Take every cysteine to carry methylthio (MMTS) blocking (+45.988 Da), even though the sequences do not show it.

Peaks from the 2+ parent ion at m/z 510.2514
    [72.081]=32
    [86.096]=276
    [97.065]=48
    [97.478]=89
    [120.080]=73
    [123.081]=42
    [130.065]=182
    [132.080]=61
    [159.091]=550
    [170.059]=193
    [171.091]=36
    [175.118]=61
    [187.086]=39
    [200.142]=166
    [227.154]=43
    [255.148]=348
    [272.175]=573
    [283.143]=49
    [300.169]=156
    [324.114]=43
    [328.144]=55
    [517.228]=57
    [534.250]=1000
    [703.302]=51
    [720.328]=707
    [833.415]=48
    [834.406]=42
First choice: WLWPLCR (confidence 99%)
Molecular formula: C49H70N12O8S2; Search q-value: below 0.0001; Protein: Cell division control protein 53 (CDC53, Q12018); Residues: 601-607; Precursor neutral mass: 1018.488 Da
Peak labels: 175.12 y1 +R | 324.11 y2 +C | 534.25 y4 +PL | 720.33 y5 +W | 833.42 y6 +L | 300.17 b2 +WL | 517.23 y4-NH3 | 703.30 y5-NH3 | 272.18 a2 | 86.10 imm(L/I) | 159.09 imm(W)

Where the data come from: Derived from Saccharomyces cerevisiae. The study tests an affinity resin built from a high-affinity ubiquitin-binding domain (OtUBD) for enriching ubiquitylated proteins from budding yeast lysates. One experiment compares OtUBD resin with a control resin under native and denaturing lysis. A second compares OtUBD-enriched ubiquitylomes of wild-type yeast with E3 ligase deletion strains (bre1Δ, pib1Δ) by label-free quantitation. The sample was digested using trypsin. The peptides were measured on Q Exactive.